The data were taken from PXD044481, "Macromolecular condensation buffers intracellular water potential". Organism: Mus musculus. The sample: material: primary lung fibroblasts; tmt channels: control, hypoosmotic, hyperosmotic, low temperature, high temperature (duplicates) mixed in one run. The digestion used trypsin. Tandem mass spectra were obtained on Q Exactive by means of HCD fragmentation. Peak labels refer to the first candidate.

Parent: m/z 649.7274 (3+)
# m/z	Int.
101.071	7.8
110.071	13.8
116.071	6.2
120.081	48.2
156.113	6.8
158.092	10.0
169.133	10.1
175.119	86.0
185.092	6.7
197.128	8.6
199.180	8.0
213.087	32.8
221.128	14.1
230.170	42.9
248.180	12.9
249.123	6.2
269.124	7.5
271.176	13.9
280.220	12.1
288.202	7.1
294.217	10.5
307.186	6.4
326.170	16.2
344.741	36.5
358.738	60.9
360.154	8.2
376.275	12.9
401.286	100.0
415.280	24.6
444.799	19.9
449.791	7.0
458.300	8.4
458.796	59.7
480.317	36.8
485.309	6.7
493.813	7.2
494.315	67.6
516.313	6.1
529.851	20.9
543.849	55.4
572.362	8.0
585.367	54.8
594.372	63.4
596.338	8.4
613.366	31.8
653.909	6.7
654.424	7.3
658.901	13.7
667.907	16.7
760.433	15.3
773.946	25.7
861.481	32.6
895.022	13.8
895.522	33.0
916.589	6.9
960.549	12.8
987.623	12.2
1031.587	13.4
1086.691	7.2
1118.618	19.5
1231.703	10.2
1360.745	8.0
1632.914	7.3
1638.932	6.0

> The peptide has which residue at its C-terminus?
Arginine, written R.

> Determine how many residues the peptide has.
A total of 13 residues.

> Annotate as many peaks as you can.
[(120.081, "imm(F)"), (158.092, "y1-NH3+"), (175.119, "y1+"), (185.092, "internal PD-CO"), (213.087, "internal PD"), (221.128, "internal TF-CO"), (230.170, "tag ion"), (249.123, "internal TF"), (271.176, "y2-NH3+"), (288.202, "y2+"), (294.217, "b1++"), (307.186, "y5++"), (326.170, "internal PDI"), (358.738, "b2++"), (360.154, "internal FPD"), (401.286, "y3+"), (415.280, "b3++"), (449.791, "b4-H2O++"), (458.796, "b4++"), (485.309, "b5-H2O++"), (494.315, "b5++"), (516.313, "y4+"), (543.849, "b6++"), (585.367, "b7-H2O++"), (594.372, "b7++"), (596.338, "y5-NH3+"), (613.366, "y5+"), (658.901, "b8-H2O++"), (667.907, "b8++"), (760.433, "y6+"), (773.946, "b10++"), (861.481, "y7+"), (916.589, "b4+"), (960.549, "y8+"), (987.623, "b5+"), (1031.587, "y9+"), (1086.691, "b6+"), (1118.618, "y10+"), (1231.703, "y11+"), (1360.745, "y12+")]

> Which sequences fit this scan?
* (tmt)-K(tmt)ELSAVTFPDIIR 0.99